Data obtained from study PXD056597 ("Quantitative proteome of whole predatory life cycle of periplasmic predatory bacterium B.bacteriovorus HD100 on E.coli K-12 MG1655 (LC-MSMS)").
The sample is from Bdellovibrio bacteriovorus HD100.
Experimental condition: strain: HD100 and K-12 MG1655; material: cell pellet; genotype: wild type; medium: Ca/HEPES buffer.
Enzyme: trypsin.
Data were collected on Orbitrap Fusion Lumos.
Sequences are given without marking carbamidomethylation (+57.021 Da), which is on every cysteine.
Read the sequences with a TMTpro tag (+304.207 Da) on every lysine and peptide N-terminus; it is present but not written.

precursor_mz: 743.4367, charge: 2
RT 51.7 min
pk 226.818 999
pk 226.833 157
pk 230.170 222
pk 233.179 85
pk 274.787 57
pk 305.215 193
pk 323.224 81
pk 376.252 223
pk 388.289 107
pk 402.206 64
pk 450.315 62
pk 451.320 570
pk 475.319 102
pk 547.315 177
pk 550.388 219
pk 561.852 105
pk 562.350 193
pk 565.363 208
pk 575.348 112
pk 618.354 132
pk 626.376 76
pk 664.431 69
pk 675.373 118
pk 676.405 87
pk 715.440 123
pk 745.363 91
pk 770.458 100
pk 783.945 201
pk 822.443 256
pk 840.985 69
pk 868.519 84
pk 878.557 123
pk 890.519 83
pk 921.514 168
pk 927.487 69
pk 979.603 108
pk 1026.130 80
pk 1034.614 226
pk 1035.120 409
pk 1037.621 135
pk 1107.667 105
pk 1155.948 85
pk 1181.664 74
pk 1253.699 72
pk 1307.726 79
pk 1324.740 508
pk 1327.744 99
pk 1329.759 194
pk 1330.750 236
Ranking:
* GGGAAGFVNK [0.99]
Calculated monoisotopic mass: 1484.8597 Da
Cleavages seen: 6 of 9
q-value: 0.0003
Species: Bdellovibrio bacteriovorus
Neutral mass: 1484.859 Da
Order not fixed by the main ion series: G1-A4
Peaks accounted for: 451.320 y1; 565.363 y2; 664.431 y3; 868.519 y5; 547.315 b4; 618.354 b5; 675.373 b6; 822.443 b7; 921.514 b8; 305.215 whole tag